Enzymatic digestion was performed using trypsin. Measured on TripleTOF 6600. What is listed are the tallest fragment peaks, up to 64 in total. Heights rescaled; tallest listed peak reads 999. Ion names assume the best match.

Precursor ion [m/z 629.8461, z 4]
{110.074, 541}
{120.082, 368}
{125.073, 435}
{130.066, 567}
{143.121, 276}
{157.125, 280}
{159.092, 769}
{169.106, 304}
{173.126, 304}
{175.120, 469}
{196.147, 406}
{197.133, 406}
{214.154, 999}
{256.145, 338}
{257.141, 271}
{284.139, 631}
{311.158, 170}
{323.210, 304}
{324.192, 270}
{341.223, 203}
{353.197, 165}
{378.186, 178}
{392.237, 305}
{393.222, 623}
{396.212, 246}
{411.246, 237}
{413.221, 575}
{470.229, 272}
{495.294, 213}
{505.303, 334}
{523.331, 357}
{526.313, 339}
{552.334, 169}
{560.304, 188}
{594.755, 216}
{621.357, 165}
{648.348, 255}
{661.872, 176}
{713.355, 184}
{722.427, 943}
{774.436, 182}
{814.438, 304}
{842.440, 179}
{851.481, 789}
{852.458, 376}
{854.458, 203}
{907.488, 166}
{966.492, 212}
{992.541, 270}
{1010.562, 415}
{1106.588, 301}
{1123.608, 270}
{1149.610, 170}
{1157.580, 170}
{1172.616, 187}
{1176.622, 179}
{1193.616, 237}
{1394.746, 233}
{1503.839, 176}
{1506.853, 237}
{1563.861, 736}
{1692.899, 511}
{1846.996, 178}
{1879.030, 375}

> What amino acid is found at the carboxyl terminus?
R, that is, arginine.

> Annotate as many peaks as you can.
imm H (110.074) | imm W (159.092) | y1 (175.120) | a2 (214.154) | internal PW-CO (256.145) | internal PW (284.139) | b3-H2O (323.210) | b3-NH3 (324.192) | b3 (341.223) | y3 (413.221) | b5-H2O (523.331) | y4 (526.313) | b6-NH3 (621.357) | y11 2+ (661.872) | y6 (722.427) | y7 (851.481) | y8 (966.492) | b10-NH3 (1106.588) | b10 (1123.608) | b11-H2O (1176.622) | b13 (1394.746) | y13 (1506.853) | y14 (1563.861) | y15 (1692.899)

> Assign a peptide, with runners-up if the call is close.
QLVSLPWEGLALSRDEPVLHTR - 99%